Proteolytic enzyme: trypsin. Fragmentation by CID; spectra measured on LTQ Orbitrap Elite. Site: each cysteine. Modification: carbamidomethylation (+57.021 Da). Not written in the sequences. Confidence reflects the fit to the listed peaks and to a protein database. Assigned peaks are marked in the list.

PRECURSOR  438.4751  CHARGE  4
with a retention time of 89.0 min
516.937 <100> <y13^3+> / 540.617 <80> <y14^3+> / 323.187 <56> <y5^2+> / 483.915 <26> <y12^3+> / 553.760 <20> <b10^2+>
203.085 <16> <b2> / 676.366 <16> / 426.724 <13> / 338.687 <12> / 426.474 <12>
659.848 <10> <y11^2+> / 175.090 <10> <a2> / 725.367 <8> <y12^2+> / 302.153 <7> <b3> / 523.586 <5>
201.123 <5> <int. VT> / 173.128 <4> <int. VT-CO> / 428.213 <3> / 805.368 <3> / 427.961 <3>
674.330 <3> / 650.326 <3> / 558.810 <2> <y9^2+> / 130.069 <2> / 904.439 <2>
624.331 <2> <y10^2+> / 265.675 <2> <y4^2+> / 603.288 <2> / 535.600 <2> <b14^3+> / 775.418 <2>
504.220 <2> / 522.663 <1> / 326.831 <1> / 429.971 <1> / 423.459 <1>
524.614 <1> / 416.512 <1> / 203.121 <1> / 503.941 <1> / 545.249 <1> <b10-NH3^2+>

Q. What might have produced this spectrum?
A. MAVMAMVTRDDRLNK
Match confidence: very strong, 99%

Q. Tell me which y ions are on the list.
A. y4, y5, y9, y10, y11, y12, y13 and y14.